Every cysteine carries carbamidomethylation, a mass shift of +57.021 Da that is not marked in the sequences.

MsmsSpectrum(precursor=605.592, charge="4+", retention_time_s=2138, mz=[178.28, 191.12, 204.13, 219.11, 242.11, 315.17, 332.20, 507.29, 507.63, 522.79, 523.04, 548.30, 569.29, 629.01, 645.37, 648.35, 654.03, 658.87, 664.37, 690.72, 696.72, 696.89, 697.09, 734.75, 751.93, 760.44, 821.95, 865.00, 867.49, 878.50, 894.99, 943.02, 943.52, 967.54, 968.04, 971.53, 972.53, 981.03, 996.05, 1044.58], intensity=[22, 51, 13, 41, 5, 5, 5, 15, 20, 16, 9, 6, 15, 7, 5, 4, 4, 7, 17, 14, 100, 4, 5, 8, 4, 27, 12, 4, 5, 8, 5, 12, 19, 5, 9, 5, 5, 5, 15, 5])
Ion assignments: y2 (204.13) | y13^2 (760.44) | y13^3 (507.29) | y15^2 (867.49) | y17^2 (967.54) | y17^3 (645.37) | y18^2 (996.05) | y18^3 (664.37) | y19^2 (1044.58) | y19^3 (696.72) | y19^4 (522.79) | b2 (219.11) | b3 (332.20) | y3-H2O (315.17) | y13-NH3^2 (751.93) | a2 (191.12) | internal PGS (242.11) | internal PGSLVD (569.29) | y13^3 13C (507.63) | y19^4 13C (523.04) | y17^2 13C (968.04)
Likeliest peptide: AFLPGSLVDVRPVRDTLHLEGK
Probability correct: 0.90
Lower-ranked matches: none in contention
Molecular formula: C109H179N31O31; Intensity explained: 71%; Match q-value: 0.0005; Protein: Small ribosomal subunit protein bS1 (rpsA, P0AG69); Species: Escherichia coli; Neutral mass: 2418.339 Da

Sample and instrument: The sample comes from Escherichia coli. The study develops and validates false-discovery-rate estimation for protein-protein interactions identified by crosslinking mass spectrometry in E. coli. In this dataset, complexes affinity-purified from E. coli K12 strains with endogenously SPA-tagged RpoB, NusG or YacL were crosslinked with the photoactivatable crosslinker sulfo-SDA. Crosslinked peptides were separated by size exclusion and acquired per fraction in duplicate injections to map the binding site of YacL on RNA polymerase. Protein cleavage by trypsin. What were the spectra measured on? Orbitrap Fusion Lumos.